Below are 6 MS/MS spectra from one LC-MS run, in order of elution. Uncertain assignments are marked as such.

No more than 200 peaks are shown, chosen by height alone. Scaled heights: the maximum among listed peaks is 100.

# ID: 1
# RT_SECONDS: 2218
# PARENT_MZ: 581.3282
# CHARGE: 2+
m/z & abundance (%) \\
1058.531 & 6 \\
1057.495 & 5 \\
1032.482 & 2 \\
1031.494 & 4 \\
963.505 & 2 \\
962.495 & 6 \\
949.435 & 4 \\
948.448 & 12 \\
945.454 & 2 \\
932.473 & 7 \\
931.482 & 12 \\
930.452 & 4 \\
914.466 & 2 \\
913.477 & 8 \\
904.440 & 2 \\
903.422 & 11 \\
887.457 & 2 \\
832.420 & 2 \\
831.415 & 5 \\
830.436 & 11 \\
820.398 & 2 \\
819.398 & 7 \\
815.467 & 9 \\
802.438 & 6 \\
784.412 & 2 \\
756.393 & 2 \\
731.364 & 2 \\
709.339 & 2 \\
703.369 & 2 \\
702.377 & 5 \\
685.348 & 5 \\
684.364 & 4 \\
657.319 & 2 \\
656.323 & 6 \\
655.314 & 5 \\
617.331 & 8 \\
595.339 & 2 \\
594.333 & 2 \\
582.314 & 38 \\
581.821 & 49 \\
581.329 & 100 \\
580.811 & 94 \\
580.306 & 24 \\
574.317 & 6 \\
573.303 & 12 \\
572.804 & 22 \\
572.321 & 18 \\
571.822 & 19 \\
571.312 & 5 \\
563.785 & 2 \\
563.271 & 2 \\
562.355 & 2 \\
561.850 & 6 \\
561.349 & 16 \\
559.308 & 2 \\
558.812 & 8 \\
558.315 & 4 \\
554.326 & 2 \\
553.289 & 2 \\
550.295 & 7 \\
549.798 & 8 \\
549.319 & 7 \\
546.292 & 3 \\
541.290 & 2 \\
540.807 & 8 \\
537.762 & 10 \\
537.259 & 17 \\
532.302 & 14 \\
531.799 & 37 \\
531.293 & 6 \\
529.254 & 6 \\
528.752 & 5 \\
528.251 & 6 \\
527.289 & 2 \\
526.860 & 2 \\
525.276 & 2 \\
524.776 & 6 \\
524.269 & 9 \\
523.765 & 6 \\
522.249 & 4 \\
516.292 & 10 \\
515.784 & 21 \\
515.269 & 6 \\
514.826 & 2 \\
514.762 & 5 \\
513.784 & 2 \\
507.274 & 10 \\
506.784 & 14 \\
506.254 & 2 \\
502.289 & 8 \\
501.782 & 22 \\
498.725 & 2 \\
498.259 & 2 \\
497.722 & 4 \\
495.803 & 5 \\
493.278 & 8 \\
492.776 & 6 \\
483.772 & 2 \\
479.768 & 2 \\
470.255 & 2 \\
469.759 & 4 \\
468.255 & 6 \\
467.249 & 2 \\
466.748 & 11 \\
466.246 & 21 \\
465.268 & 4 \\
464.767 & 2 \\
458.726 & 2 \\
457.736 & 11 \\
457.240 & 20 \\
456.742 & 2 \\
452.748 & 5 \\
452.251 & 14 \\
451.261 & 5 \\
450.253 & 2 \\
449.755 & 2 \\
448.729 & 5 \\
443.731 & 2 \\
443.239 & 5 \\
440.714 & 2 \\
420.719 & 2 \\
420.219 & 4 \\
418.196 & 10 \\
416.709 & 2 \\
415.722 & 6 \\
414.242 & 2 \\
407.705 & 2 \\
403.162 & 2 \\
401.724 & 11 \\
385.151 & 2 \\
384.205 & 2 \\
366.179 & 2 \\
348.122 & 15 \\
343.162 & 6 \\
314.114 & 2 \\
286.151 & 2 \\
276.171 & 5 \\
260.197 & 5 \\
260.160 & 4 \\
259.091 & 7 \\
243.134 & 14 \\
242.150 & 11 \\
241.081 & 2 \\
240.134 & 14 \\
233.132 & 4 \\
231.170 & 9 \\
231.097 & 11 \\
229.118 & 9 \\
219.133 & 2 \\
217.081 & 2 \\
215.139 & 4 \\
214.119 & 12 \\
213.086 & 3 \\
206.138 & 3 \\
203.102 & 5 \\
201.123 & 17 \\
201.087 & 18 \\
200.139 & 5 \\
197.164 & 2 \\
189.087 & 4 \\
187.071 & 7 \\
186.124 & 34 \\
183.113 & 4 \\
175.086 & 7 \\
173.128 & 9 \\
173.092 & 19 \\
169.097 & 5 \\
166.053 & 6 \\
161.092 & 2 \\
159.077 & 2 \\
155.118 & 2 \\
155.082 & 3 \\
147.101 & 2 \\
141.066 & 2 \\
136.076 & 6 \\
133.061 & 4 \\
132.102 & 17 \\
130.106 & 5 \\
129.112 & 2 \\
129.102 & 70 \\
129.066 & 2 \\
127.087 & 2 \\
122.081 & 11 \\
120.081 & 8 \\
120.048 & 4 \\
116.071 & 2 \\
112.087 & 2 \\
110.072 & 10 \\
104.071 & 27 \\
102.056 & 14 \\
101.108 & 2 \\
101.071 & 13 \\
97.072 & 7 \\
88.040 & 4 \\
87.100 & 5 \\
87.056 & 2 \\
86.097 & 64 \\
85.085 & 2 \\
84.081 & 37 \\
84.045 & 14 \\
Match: unknown
Measured neutral mass: 1160.642 Da

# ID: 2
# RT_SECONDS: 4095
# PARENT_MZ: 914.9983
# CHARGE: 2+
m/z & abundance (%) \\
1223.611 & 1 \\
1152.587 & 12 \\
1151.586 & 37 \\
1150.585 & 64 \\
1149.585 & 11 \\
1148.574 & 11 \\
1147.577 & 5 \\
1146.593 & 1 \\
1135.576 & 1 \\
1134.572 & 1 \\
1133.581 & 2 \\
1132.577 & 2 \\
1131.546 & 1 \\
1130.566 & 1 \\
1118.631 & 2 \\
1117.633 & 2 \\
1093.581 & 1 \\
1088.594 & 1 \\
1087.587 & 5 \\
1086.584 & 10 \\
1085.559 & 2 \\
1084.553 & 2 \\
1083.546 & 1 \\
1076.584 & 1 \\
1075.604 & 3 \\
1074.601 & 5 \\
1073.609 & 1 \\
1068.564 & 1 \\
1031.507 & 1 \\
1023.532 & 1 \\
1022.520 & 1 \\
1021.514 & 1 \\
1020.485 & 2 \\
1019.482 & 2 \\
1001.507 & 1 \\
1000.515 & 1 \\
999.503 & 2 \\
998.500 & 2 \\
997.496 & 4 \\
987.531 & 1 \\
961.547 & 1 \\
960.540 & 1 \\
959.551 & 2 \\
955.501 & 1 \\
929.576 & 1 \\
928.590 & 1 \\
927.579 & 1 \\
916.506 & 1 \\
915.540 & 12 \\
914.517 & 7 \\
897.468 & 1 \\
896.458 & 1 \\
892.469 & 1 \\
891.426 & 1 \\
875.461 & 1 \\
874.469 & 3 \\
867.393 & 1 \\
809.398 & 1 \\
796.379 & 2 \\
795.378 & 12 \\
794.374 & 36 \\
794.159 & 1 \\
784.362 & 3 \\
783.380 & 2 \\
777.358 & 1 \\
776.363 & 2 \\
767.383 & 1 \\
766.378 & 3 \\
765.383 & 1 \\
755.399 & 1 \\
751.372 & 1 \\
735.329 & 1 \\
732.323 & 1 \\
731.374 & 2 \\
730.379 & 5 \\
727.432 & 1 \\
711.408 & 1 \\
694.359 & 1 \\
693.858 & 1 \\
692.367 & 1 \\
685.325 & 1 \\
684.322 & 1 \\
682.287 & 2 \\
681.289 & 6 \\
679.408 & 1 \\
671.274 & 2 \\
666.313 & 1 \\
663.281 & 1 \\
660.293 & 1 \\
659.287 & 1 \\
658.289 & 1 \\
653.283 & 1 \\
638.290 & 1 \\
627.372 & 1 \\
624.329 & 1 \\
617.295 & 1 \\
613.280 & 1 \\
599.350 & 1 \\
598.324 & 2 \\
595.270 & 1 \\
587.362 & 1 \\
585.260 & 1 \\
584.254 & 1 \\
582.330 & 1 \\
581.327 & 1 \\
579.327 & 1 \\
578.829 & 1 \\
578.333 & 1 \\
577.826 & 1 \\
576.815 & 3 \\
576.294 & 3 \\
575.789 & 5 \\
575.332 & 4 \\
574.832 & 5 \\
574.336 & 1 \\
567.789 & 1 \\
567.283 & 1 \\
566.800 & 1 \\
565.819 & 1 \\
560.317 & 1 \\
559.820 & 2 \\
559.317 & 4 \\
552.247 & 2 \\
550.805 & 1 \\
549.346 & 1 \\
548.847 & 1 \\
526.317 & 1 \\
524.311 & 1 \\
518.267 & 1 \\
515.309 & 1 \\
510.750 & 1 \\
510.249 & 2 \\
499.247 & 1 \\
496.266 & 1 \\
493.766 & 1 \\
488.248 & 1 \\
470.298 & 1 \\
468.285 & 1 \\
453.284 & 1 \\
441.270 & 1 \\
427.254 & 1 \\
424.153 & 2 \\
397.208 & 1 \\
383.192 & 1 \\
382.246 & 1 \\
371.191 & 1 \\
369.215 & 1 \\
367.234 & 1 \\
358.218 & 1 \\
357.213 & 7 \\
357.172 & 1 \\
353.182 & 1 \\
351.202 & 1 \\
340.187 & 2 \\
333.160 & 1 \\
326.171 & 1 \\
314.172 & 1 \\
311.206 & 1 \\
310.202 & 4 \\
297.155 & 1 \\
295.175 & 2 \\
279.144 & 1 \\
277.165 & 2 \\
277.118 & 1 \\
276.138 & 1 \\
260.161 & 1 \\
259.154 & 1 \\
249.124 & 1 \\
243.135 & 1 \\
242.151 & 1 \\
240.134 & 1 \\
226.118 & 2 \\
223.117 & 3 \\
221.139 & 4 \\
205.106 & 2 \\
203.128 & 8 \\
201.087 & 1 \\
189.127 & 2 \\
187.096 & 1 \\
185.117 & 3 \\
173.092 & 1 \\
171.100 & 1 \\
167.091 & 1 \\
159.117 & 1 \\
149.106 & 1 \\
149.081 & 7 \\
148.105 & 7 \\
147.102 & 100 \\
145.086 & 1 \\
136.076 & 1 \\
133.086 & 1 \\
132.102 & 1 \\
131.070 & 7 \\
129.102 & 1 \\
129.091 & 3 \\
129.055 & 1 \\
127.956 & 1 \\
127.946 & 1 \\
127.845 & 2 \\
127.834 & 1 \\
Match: no confident match
Measured neutral mass: 1827.982 Da

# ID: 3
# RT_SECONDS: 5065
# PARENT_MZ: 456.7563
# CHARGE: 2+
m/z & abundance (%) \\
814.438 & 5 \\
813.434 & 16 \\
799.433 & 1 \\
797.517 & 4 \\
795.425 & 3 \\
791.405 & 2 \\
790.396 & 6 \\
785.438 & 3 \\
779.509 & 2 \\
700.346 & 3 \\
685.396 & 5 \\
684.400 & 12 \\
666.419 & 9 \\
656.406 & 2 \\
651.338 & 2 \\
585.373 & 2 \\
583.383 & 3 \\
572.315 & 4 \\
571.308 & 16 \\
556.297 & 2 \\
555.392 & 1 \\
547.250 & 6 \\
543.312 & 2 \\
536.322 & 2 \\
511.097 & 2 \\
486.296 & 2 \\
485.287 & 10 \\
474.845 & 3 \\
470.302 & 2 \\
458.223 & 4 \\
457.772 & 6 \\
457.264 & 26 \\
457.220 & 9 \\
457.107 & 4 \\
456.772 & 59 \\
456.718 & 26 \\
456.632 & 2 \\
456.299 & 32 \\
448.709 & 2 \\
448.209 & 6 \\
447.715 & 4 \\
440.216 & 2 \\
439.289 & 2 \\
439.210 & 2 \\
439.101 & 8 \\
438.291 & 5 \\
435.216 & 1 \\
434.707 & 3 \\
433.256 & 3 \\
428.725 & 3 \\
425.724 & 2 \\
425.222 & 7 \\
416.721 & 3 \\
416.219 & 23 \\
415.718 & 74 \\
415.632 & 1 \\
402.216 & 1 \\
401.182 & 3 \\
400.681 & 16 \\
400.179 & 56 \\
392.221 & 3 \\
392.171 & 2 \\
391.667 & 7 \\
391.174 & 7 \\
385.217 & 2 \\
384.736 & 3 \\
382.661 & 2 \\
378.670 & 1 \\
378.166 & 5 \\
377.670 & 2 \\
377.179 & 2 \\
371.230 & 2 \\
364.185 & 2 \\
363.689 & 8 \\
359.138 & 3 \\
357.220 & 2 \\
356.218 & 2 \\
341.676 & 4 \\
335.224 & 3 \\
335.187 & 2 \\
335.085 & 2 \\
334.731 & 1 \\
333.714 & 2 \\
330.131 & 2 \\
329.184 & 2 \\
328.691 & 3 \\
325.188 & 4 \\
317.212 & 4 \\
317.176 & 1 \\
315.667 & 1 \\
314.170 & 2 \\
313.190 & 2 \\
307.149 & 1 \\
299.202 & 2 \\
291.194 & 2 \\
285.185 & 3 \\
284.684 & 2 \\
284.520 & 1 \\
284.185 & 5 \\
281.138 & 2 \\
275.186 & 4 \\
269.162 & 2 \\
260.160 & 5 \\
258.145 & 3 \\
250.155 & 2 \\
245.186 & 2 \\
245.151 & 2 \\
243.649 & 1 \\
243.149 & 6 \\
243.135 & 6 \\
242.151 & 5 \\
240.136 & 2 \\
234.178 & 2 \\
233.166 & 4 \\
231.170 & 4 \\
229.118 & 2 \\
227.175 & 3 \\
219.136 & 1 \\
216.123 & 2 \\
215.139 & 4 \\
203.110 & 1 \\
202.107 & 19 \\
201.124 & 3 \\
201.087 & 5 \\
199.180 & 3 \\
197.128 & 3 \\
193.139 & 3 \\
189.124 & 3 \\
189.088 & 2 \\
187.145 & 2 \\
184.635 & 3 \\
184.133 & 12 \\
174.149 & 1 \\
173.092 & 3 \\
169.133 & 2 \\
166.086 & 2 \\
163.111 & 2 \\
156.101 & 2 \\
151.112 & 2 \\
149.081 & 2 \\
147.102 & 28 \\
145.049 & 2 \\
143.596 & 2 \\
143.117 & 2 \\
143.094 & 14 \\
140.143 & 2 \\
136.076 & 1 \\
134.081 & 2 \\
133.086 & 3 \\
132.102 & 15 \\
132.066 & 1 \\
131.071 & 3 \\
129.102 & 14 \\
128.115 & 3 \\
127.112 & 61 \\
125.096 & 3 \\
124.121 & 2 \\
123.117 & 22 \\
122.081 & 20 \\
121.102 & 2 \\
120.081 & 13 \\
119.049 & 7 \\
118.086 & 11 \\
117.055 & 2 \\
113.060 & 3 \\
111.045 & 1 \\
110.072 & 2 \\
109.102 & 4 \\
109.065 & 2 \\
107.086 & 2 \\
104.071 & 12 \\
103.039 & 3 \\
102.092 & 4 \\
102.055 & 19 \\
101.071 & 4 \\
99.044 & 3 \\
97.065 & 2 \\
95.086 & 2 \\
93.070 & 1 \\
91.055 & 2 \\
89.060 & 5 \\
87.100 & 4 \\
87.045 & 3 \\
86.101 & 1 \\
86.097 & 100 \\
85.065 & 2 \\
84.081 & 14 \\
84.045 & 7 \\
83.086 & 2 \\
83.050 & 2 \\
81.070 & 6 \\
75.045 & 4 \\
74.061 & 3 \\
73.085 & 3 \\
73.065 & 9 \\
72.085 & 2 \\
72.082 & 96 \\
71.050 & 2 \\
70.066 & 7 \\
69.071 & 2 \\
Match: VELLENPV [very low]
Measured neutral mass: 911.498 Da
Ion assignments: 70.066 (immonium P) | 72.082 (immonium V) | 73.085 (immonium V iso1) | 84.045 (immonium E-H2O) | 86.097 (immonium L/I) | 87.100 (immonium L/I iso1) | 102.055 (immonium E) | 118.086 (y1) | 197.128 (y2-H2O) | 201.124 (a2) | 215.139 (y2) | 229.118 (b2) | 329.184 (y3) | 356.218 (ELL internal) | 440.216 (y4-H2O) | 571.308 (y5) | 572.315 (y5 iso1) | 684.400 (y6) | 795.425 (b7) | 813.434 (y7) | 814.438 (y7 iso1)

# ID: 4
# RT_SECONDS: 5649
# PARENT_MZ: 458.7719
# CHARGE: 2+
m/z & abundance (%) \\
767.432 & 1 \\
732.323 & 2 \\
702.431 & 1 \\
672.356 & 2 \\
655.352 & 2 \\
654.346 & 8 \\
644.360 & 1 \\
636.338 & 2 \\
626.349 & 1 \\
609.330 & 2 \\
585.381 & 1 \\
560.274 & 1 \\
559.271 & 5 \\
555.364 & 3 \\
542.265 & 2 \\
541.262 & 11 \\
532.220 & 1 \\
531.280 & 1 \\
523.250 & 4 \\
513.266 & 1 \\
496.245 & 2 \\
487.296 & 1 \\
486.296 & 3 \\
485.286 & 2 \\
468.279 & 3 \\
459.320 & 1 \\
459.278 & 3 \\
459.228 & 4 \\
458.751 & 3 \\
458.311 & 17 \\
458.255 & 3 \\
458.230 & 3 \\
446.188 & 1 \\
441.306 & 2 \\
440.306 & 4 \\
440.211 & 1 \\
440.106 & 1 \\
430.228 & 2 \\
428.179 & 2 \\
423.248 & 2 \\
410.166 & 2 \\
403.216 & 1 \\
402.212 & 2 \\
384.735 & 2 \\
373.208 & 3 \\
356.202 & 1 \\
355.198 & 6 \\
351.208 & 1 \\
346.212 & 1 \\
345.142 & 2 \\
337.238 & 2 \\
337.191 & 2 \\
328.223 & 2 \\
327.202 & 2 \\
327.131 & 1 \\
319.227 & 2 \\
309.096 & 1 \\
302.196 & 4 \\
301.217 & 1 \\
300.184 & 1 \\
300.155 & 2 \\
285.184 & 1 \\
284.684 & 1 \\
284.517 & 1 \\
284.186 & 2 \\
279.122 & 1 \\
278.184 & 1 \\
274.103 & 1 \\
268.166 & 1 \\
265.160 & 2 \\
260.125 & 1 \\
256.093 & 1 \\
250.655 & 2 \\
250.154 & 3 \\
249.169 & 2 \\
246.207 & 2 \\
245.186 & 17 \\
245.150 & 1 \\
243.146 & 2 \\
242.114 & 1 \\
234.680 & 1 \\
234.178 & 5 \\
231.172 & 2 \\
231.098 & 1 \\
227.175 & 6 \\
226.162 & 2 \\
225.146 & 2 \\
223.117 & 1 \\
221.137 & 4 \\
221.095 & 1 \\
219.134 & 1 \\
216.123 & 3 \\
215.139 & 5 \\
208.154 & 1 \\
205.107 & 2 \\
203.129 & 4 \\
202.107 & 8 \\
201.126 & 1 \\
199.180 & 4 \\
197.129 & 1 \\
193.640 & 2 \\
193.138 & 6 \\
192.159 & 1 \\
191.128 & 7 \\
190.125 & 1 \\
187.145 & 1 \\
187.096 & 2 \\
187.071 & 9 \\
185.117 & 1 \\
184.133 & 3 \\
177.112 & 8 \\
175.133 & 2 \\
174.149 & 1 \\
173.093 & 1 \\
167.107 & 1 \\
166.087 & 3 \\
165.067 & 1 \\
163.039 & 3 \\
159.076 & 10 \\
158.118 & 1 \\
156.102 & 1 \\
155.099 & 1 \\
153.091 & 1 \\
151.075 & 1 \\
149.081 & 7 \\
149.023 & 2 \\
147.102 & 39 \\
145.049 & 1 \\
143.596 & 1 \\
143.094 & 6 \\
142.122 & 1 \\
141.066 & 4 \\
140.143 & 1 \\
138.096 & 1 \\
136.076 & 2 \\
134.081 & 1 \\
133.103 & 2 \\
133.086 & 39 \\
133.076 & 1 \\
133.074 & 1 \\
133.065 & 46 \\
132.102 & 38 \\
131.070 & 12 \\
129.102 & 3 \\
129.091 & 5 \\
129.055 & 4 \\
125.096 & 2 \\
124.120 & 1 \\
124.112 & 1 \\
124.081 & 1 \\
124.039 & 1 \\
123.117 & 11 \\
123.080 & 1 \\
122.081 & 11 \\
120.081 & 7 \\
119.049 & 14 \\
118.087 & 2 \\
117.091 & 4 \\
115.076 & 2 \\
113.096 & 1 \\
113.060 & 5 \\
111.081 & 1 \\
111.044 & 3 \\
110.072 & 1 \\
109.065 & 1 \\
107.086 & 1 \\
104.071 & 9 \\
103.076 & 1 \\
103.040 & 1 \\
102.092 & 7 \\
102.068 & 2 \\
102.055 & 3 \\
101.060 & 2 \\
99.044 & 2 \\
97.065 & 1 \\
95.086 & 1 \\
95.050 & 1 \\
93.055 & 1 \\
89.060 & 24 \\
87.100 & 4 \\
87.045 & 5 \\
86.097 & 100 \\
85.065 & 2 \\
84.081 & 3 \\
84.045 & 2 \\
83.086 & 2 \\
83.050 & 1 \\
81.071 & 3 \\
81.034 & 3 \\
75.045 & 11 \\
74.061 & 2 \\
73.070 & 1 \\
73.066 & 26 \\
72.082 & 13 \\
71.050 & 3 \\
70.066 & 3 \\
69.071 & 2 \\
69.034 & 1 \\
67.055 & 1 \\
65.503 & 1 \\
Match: GESATIILL [moderate]
Measured neutral mass: 915.529 Da
Ion assignments: 74.061 (immonium T) | 84.045 (immonium E-H2O) | 86.097 (immonium L/I) | 87.100 (immonium L/I iso1) | 102.055 (immonium E) | 132.102 (y1) | 159.076 (a2) | 187.071 (b2) | 227.175 (y2-H2O) | 242.114 (SAT-H2O internal) | 245.186 (y2) | 256.093 (b3-H2O) | 260.125 (SAT internal) | 274.103 (b3) | 327.131 (b4-H2O) | 328.223 (TII internal) | 345.142 (b4) | 373.208 (SATI internal) | 428.179 (b5-H2O) | 441.306 (TIIL internal) | 446.188 (b5) | 531.280 (a6) | 541.262 (b6-H2O) | 542.265 (b6-H2O iso1) | 559.271 (b6) | 560.274 (b6 iso1) | 644.360 (a7) | 654.346 (b7-H2O) | 655.352 (b7-H2O iso1) | 672.356 (b7) | 767.432 (b8-H2O)

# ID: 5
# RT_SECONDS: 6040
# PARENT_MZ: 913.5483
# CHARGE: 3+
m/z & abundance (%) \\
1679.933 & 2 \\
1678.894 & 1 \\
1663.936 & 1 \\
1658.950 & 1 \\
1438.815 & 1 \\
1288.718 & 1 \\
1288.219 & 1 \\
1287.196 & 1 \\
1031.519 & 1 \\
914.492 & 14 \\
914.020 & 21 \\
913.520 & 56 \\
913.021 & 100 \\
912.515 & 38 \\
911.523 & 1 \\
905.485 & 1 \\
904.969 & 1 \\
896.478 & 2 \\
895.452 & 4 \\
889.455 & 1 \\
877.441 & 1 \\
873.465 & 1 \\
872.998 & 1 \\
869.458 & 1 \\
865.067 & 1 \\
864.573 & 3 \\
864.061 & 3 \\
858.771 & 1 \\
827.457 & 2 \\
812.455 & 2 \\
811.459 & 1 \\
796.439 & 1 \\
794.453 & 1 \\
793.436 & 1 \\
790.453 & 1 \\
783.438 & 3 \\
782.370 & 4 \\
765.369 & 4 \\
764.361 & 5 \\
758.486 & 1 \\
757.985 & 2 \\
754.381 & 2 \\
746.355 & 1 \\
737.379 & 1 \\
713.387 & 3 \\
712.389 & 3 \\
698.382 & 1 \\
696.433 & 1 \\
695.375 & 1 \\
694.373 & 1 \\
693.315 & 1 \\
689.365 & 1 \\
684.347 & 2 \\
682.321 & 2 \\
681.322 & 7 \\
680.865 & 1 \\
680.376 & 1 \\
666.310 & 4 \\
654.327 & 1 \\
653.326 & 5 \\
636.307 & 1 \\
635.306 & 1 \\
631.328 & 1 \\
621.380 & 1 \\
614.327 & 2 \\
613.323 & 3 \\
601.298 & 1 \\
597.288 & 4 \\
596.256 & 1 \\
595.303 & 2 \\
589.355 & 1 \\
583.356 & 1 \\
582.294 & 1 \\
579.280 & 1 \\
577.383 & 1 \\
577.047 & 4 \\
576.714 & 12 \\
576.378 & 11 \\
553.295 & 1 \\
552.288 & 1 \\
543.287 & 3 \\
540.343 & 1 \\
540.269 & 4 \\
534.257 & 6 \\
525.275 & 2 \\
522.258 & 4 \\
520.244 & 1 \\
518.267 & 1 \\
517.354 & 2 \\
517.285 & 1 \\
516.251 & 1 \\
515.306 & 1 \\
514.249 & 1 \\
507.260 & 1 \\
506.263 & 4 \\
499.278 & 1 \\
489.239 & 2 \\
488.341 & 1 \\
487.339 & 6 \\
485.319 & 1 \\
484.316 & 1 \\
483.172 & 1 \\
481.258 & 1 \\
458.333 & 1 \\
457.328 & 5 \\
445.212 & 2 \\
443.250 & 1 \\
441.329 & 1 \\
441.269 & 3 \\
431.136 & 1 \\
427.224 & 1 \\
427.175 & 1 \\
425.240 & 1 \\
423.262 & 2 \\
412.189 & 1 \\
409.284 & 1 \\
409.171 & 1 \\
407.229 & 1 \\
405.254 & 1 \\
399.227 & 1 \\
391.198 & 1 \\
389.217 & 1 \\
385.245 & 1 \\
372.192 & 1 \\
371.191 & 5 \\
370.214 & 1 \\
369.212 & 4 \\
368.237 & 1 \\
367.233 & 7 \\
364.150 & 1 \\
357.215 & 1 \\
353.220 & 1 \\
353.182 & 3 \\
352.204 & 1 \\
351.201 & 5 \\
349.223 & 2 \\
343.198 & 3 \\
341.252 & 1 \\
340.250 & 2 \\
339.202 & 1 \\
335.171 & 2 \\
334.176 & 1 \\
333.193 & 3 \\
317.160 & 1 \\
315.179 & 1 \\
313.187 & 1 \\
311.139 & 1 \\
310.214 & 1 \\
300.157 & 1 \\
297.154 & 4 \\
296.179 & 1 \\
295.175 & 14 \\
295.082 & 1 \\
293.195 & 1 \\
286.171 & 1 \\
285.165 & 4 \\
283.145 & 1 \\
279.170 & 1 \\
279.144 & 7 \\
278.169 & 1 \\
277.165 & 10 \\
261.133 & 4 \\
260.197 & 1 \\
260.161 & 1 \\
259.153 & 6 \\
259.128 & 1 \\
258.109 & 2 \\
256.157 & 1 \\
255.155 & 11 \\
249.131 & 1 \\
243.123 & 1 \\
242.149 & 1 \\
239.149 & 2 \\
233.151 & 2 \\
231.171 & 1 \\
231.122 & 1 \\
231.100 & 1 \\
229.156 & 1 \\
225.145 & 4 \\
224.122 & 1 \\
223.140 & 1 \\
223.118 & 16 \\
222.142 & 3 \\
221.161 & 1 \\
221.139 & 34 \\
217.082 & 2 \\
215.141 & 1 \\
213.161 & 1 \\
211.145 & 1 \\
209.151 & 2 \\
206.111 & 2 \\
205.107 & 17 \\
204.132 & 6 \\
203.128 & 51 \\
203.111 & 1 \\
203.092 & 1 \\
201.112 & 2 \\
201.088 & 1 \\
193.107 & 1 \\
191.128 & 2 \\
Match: unassigned
Measured neutral mass: 2737.623 Da

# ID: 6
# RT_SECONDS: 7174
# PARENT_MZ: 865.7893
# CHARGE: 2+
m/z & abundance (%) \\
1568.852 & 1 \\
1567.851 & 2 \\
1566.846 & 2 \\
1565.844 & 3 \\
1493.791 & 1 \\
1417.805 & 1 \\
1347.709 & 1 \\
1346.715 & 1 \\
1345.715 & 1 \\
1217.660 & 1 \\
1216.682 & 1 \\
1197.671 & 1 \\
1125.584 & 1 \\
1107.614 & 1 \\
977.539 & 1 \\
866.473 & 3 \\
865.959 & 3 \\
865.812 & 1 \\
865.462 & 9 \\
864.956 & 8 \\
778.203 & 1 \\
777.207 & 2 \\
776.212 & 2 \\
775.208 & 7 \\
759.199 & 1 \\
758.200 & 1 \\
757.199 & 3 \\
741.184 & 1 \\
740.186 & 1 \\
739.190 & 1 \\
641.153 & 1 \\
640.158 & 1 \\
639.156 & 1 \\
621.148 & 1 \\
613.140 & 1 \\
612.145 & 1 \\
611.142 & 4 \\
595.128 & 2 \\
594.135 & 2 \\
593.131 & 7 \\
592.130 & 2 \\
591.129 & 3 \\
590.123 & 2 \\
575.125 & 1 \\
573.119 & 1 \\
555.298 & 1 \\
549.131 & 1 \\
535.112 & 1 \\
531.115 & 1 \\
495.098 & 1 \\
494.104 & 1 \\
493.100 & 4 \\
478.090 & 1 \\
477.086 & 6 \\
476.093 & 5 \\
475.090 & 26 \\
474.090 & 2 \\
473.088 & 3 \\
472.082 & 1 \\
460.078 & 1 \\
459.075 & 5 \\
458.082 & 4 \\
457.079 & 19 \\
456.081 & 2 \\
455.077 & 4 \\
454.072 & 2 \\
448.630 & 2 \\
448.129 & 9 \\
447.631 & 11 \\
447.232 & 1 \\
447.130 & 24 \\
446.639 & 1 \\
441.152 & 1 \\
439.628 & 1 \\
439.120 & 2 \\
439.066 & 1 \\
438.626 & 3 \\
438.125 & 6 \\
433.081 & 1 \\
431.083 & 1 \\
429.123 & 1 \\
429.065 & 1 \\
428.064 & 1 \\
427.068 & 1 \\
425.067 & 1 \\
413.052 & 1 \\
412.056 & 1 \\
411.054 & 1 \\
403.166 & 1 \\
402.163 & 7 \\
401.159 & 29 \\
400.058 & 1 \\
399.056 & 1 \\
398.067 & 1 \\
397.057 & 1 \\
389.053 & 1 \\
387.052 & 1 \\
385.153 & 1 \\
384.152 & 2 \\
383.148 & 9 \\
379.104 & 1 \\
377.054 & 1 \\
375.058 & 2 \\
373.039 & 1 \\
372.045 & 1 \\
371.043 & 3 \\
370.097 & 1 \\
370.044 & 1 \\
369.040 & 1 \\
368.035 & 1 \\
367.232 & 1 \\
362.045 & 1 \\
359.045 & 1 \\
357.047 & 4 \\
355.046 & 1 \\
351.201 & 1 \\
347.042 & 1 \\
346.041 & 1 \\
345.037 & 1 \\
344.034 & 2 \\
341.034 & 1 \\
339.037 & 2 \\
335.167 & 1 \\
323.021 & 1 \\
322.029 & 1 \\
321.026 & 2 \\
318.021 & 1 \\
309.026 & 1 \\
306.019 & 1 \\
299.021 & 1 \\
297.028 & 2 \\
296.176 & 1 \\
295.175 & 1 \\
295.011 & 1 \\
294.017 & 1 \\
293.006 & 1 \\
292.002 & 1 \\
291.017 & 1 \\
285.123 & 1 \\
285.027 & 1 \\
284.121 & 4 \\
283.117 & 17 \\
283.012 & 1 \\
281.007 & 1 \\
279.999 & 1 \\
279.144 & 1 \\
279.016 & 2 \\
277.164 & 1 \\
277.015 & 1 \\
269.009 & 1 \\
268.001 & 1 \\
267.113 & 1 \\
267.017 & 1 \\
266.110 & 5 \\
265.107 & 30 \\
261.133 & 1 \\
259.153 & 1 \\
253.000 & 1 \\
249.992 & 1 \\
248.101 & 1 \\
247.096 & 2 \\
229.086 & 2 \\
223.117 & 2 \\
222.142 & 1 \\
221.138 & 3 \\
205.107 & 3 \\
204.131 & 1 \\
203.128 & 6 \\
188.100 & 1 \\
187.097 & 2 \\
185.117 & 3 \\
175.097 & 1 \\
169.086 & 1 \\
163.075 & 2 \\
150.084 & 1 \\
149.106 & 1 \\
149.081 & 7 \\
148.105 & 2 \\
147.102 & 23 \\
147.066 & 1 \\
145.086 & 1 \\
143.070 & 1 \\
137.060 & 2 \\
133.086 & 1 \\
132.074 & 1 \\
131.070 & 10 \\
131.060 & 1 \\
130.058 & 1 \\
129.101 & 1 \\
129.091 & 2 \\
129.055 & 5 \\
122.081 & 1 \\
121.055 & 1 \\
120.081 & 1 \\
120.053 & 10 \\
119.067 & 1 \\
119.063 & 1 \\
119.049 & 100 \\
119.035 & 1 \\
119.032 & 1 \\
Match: no peptide assigned
Measured neutral mass: 1729.564 Da

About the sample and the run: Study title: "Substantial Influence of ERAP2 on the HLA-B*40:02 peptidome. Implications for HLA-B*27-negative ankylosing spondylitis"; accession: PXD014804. The analysed material came from Homo sapiens. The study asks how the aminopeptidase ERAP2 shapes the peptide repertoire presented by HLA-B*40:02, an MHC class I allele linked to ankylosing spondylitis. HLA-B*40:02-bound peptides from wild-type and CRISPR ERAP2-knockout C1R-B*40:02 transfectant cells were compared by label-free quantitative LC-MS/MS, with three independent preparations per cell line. Peptides analyzed as is, no protease digest. MS instrument: Q Exactive | fragmentation: HCD.